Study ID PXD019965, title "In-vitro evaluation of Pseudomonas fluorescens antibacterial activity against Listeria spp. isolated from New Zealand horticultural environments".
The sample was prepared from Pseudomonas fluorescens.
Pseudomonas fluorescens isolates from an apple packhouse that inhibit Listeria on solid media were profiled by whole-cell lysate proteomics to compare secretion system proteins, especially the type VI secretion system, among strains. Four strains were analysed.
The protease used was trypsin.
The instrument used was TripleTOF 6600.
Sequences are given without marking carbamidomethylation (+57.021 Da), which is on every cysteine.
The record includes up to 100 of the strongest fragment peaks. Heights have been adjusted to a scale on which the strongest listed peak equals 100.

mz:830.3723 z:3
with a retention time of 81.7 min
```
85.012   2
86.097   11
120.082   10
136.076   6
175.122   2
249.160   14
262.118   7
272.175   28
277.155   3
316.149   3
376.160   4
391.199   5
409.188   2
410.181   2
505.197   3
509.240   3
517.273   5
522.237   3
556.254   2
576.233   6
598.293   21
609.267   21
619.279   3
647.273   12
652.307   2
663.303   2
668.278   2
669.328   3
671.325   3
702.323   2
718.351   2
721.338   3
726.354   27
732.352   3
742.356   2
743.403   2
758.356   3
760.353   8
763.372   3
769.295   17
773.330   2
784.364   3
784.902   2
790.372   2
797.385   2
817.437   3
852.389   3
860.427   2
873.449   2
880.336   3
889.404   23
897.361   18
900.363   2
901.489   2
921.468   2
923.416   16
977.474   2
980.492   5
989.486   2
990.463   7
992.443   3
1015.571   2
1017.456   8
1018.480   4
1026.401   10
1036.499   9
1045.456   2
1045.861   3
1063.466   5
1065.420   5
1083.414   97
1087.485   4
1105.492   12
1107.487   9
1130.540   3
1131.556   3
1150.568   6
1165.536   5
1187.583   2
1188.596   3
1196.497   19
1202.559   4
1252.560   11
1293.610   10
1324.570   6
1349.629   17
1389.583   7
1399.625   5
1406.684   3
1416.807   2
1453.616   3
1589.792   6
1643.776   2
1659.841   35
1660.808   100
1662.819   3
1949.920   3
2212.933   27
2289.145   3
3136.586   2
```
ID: IYPYDEAALEQLGEQCSMSER
How sure: 0.99
Alternative assignments: n/a
Calculated monoisotopic mass: 2488.0886 Da
Protein: Ribonuclease R (rnr, Q3KIY0)
Position in protein: 624-644
Protein's organism: Pseudomonas fluorescens
Residues the ladder does not order: I1-Y2, P3-D5, E6-A7, S19-E20
Marked peaks:
ion	m/z
y1	175.122
y3	391.199
y4	522.237
y5	609.267
y6	769.295
y7	897.361
y8	1026.401
y9	1083.414
y10	1196.497
y11	1324.570
y12	1453.616
y19	2212.933
b2	277.155
b5	652.307
b7	852.389
b8	923.416
b9	1036.499
b10	1165.536
b11	1293.610
b12	1406.684
y7-NH3	880.336
y8-NH3 2+	505.197
y9-H2O	1065.420
b9-H2O	1018.480
a2	249.160
int(PYDEA)	576.233
int(PYDEAA)	647.273
L/I immonium	86.097
Y immonium	136.076